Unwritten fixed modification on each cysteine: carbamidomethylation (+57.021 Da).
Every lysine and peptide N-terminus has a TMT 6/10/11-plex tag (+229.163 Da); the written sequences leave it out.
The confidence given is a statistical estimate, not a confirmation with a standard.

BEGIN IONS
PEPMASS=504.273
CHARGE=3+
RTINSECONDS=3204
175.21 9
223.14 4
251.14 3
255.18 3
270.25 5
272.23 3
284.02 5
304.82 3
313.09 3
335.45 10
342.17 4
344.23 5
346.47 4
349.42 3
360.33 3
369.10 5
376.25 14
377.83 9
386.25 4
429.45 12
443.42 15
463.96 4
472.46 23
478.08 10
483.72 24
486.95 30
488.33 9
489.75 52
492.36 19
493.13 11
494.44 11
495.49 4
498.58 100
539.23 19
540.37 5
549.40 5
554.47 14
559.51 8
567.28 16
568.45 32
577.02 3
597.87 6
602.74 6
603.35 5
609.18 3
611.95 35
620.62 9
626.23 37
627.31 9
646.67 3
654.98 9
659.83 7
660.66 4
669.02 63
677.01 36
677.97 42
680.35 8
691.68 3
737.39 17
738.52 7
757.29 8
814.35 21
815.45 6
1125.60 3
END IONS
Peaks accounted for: y1+ at 175.21 | y3+ at 376.25 | y4+ at 539.23 | y4++ at 270.25 | y5+ at 626.23 | y6+ at 757.29 | y7+ at 814.35 | y10+ at 1125.60 | b1+ at 386.25 | b4++ at 349.42 | b5++ at 377.83 | b6++ at 443.42 | b7++ at 486.95 | b8++ at 568.45 | b9++ at 611.95 | b10++ at 669.02 | y2-NH3+ at 272.23 | y10-H2O++ at 554.47 | b3-NH3+ at 567.28 | b4-NH3+ at 680.35 | prec-H2O+++ at 498.58 | y4+ isotope at 540.37 | y5+ isotope at 627.31 | y7+ isotope at 815.45
Candidate: RPTLGMSYSNR - very strong, 99%
Elemental formula: C61[13C]4H108N19[15N]O19S
Monoisotopic mass: 1509.7925 Da
Explained intensity: 54%
Backbone bonds with an ion: 8 of 10
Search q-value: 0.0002
Protein: Uncharacterized protein (PAPYR_2234, A0ABQ8URQ0)
Location: 102-112
Protein's organism: Paratrimastix pyriformis
Stretches of unproven order: P2-L4

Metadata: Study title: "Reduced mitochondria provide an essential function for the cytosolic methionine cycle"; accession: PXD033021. The sample was taken from Paratrimastix pyriformis. Recorded for this sample: material: cells; tmt channels: differential centrifugation subcellular fractions (LOPIT). Digestion enzyme: trypsin. How were the spectra acquired? On Orbitrap Fusion, using CID. The fragment scans are low resolution (about ±0.5 m/z).